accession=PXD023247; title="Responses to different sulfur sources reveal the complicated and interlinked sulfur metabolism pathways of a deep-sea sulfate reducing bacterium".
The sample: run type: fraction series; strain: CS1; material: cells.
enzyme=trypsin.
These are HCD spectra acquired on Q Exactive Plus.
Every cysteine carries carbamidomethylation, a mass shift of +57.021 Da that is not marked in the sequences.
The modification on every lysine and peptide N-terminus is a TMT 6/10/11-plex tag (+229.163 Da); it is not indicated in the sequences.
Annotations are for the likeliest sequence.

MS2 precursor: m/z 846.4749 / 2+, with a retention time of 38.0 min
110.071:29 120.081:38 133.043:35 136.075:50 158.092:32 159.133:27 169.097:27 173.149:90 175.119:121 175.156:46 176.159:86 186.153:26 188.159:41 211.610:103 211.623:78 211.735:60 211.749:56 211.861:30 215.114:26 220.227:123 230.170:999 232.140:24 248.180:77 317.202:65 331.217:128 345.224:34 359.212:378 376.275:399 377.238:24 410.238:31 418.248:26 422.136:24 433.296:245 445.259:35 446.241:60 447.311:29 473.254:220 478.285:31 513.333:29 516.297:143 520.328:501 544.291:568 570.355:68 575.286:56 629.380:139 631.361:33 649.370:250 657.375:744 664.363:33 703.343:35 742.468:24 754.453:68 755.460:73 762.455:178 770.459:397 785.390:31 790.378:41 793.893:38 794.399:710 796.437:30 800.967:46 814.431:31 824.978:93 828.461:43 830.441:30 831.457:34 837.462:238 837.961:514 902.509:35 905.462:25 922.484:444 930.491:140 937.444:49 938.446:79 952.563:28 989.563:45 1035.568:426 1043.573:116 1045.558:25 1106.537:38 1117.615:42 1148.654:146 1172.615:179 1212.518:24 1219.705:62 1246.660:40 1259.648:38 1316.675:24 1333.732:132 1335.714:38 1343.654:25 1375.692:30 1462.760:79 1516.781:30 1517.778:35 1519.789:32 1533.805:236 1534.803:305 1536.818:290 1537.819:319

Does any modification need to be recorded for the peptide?
No.

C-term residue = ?
Lysine, K.

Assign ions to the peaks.
- C(cam) immonium, 133.04
- cleaved tag, 230.17
- a1, 331.22
- b1, 359.21
- y1, 376.28
- y2, 433.30
- a2, 445.26
- b2, 473.25
- a3, 516.30
- y3, 520.33
- b3, 544.29
- a4, 629.38
- y4-H2O, 631.36
- y4, 649.37
- b4, 657.38
- a5, 742.47
- y5, 762.46
- b5, 770.46
- precursor-H2O(2+), 837.46
- precursor-NH3(2+), 837.96
- y6-NH3, 905.46
- y6, 922.48
- b6, 930.49
- y7, 1035.57
- b7, 1043.57
- y8, 1148.65
- b8, 1172.62
- b9, 1259.65
- b10, 1316.68
- y10, 1333.73

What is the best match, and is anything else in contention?
1. ENAIICLESGK: very strong

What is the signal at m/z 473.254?
Peak at m/z 473.254, assigned b2: the first 2 residues (EN), charge 1+.